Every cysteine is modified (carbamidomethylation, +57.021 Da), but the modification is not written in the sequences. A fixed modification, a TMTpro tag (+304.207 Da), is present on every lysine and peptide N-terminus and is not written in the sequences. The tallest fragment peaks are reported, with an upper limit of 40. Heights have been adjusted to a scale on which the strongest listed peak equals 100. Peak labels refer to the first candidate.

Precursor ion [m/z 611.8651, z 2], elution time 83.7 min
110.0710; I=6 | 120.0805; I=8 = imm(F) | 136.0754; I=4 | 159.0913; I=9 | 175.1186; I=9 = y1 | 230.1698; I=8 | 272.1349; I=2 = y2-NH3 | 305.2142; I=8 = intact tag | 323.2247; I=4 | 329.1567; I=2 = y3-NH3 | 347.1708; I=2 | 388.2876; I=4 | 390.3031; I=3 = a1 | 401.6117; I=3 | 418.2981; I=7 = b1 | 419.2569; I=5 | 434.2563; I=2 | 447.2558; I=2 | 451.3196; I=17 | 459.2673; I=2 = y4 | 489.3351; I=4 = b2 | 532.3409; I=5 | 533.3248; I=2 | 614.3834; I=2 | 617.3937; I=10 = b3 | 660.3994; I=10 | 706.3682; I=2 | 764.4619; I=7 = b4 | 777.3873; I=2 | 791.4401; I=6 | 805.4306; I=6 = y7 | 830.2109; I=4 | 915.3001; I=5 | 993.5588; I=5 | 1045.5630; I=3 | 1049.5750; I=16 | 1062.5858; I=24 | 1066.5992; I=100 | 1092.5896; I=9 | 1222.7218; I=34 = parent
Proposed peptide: LAQFIGNR (near certain, 99%)
Modified residues: only the fixed ones
Formula: C49[13C]7H92N14[15N]2O14
Monoisotopic mass: 1221.7154 Da
Precursor error: +0.2 ppm
Bonds covered: 5 of 7
Taxon: Mus musculus

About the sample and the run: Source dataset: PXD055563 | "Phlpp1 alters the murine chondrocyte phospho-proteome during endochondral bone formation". The biological source of the sample is Mus musculus. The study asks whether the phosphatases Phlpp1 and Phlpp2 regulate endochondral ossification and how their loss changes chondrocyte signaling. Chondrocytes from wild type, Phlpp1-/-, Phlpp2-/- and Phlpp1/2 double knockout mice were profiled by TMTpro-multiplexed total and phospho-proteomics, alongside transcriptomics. Proteolytic enzyme: trypsin. The instrument used was Orbitrap Fusion Lumos.